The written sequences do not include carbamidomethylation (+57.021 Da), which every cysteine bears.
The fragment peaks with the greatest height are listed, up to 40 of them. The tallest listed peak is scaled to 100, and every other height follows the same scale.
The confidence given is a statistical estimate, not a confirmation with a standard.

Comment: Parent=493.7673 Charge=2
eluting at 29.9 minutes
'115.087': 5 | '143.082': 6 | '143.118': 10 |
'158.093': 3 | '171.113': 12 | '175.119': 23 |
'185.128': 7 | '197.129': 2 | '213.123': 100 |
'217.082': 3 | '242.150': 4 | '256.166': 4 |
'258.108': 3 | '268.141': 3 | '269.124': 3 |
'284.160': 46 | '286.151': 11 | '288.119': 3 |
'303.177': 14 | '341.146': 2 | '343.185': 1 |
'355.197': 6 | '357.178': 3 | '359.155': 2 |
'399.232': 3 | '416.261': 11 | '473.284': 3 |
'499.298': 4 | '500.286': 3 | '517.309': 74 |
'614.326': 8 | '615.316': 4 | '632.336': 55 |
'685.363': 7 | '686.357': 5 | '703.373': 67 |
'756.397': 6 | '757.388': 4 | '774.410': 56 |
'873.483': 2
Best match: [Acetyl]-AVAADTLQR [99%]
Mods: acetylation on the N-terminus | Elemental formula: C41H71N13O15 | Error: +0.8 ppm | From protein: Beta-Ala-His dipeptidase (CNDP1, Q96KN2) | Precursor neutral mass: 985.520 Da | Order not fixed by the main ion series: none
What each peak is:
y(1)+ +R: 175.12
y(2)+ +Q: 303.18
y(3)+ +L: 416.26
y(4)+ +T: 517.31
y(5)+ +D: 632.34
y(6)+ +A: 703.37
y(7)+ +A: 774.41
y(8)+ +V: 873.48
b(2)+ +[Acetyl]-AV: 213.12
b(3)+ +A: 284.16
b(4)+ +A: 355.20
y(1)-NH3+: 158.09
y(2)-NH3+: 286.15
y(3)-NH3+: 399.23
y(4)-H2O+: 499.30
y(4)-NH3+: 500.29
y(5)-H2O+: 614.33
y(6)-H2O+: 685.36
y(6)-H2O++: 343.19
y(7)-H2O+: 756.40
y(7)-NH3+: 757.39
a(2)+: 185.13
a(3)+: 256.17
internal AA-CO: 115.09
internal AA: 143.08
internal VA-CO: 143.12
internal VA: 171.11
internal DT: 217.08
internal LQ: 242.15
internal AAD: 258.11
internal ADT: 288.12
internal VAAD: 357.18
internal AADT: 359.16

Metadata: Source species: Homo sapiens. Fragmented by HCD.